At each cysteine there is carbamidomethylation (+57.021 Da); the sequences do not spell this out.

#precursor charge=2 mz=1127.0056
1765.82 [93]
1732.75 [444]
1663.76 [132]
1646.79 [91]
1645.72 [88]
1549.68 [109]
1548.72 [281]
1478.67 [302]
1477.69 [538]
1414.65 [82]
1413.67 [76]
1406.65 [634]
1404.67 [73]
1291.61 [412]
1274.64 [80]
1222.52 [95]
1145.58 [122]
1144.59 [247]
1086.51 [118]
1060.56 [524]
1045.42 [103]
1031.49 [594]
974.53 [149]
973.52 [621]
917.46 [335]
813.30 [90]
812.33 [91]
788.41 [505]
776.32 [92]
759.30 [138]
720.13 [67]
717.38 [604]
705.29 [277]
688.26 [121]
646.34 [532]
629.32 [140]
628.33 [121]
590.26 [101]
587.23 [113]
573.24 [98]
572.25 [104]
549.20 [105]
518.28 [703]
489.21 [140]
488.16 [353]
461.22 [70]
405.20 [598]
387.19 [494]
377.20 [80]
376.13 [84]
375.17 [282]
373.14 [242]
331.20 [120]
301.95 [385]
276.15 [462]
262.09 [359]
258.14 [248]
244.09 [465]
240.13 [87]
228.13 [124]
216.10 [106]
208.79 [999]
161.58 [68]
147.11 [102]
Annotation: y1 147.11 | y2 276.15 | y3 405.20 | y4 518.28 | y5 646.34 | y6 717.38 | y7 788.41 | y8 917.46 | y9 1031.49 | y10 1144.59 | y11 1291.61 | y12 1406.65 | y13 1477.69 | y14 1548.72 | y15 1663.76 | b2 228.13 | b3 375.17 | b4 489.21 | b5 590.26 | b6 705.29 | b7 776.32 | b11 1222.52 | y2-H2O 258.14 | y3-H2O 387.19 | y5-H2O 628.33 | y5-NH3 629.32 | y15-H2O 1645.72 | b5-H2O 572.25 | b5-NH3 573.24 | b6-NH3 688.26 | b7-NH3 759.30 | b10-CH4SO 1045.42 | a4 461.22 | internal NT 216.10 | internal NE 244.09 | internal NM(ox) 262.09 | internal DAAD 373.14 | internal NM(ox)N 376.13
Ranking:
#1 LNM(ox)NTDAADM(ox)LNEAAQLEEK (99%)
Mods: oxidation on M3 and oxidation on M10
Monoisotopic mass: 2251.9937 Da
Bond coverage: 18 of 19
Observed mass: 2251.997 Da

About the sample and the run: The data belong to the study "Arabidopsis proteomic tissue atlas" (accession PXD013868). organism=Arabidopsis thaliana. Cleaved with trypsin. For these measurements the instrument was Q Exactive HF and fragmentation was done by HCD.